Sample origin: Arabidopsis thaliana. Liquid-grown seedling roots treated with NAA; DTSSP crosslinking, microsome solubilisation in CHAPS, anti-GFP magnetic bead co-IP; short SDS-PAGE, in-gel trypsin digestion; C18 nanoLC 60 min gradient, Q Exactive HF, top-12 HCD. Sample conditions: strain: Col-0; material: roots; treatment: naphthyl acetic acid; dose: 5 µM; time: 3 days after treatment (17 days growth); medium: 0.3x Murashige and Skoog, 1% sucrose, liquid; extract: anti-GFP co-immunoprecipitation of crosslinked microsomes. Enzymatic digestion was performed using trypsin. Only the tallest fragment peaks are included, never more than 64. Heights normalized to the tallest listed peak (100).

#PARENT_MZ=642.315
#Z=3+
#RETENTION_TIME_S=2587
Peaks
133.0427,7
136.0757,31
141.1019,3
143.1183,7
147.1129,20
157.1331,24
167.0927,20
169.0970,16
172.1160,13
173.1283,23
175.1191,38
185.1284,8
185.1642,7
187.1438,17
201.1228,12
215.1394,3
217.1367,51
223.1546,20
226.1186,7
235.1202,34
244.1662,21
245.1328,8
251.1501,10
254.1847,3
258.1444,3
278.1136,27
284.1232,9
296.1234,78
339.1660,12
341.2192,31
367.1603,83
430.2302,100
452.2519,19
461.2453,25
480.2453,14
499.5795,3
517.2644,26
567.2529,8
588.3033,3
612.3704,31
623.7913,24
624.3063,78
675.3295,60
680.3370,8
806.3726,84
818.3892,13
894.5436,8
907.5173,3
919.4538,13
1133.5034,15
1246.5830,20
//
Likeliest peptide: MLSPHILGEEH[Carbamidomethyl]YNTAR
ID confidence: 0.70
Fragment annotation: [(136.0757, "imm Y"), (175.1191, "y(1)"), (217.1367, "a(2)"), (245.1328, "b(2)"), (461.2453, "y(4)"), (567.2529, "y(9)++"), (623.7913, "y(10)++"), (624.3063, "y(5)"), (680.3370, "y(11)++"), (818.3892, "y(6)"), (1133.5034, "y(9)"), (1246.5830, "y(10)")]